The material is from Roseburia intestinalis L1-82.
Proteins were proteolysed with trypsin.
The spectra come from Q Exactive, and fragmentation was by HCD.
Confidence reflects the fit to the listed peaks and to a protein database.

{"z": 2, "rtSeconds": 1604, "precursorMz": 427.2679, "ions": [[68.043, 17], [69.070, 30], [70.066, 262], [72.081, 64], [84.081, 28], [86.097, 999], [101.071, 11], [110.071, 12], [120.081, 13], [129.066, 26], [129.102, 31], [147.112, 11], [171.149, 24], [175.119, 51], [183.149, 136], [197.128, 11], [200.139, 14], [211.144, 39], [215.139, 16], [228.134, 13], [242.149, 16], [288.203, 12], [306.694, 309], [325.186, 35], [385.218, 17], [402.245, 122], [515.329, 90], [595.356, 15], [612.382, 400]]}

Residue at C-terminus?
R, arginine.

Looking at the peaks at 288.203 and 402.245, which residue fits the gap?
The match is asparagine (N): gap 114.042, residue mass 114.043.

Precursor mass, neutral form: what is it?
In daltons, 852.521, from (m/z − 1.00728) × 2.

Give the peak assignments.
immonium P 70.066, immonium L/I 86.097, a(2) 101.071, b(2) 129.066, y(1) 175.119, int. IP-CO 183.149, int. IN-CO 200.139, int. IP 211.144, int. IN 228.134, b(3) 242.149, y(2) 288.203, y(5)++ 306.694, int. PIN 325.186, y(3)-NH3 385.218, y(3) 402.245, y(4) 515.329, y(5)-NH3 595.356, y(5) 612.382

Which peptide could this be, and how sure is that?
AGIPINIR (confident)

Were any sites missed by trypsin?
None present.

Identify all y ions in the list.
y1, y2, y3, y4 and y5.